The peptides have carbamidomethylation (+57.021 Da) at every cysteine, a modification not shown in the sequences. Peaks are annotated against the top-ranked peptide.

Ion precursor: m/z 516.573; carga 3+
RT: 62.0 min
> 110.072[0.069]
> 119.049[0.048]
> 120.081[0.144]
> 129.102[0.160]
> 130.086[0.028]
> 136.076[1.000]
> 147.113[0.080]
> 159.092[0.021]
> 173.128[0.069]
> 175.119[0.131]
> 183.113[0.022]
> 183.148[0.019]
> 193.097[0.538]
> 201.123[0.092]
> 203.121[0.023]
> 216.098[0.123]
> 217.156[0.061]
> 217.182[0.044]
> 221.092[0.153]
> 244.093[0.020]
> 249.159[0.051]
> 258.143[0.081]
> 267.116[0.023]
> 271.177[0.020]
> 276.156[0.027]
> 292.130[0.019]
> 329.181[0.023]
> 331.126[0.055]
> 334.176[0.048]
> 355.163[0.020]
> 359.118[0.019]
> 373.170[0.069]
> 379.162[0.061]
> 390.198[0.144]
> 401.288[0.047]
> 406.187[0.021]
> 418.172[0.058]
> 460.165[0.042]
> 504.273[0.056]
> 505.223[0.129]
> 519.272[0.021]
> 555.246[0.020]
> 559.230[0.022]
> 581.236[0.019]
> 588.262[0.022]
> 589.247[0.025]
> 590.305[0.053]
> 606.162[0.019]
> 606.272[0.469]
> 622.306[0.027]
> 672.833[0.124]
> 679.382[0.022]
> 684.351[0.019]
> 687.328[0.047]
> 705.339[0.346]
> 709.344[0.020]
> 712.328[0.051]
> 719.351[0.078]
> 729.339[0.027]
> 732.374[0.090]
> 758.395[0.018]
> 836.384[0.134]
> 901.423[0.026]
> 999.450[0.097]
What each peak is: 136.076 -> imm. Y, 193.097 -> a2, 606.272 -> y5, 705.339 -> y6, 129.102 -> y1-H2O, 221.092 -> b2, 390.198 -> y3, 836.384 -> y7, 505.223 -> y4, 216.098 -> internal SQ, 999.450 -> y8, 201.123 -> internal LS, 258.143 -> y2-H2O, 147.113 -> y1, 173.128 -> internal LS-CO, 373.170 -> y3-NH3, 379.162 -> internal SQY, 331.126 -> internal TDN, 712.328 -> b6, 334.176 -> b3, 687.328 -> y6-H2O, 460.165 -> internal TDNE, 130.086 -> y1-NH3, 276.156 -> y2, 589.247 -> y5-NH3, 329.181 -> internal LSQ, 588.262 -> y5-H2O, 183.113 -> internal LS-H2O, 244.093 -> internal NE, 555.246 -> y9-H2O 2+, 292.130 -> internal QY, 359.118 -> internal DNE
Top hit: GYLSQYMVTDNEK
Posterior probability: 0.99
Close rivals: n/a
Chemical formula: C67H102N16O24S | Calculated monoisotopic mass: 1546.6974 Da | Matched intensity: 74% | Bond coverage: 10 of 12 | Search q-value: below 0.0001 | From protein: Chaperonin GroEL (groEL, Q8CWW6) | Residues: 196-208 | Species: Streptococcus mutans | Residues whose order the peaks leave open: G1-Y2, S4-Q5

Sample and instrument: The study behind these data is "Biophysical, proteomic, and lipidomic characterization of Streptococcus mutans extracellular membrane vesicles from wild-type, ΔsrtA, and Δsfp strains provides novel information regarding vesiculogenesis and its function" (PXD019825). organism=Streptococcus mutans serotype C. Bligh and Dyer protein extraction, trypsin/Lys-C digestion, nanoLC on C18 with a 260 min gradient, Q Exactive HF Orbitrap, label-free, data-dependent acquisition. Sample details: material: cytoplasmic membrane; medium: Terleckyj defined medium; genotype: srtA deletion. Peptides were produced with trypsin as the protease. The mass spectrometer used for acquisition was Q Exactive HF.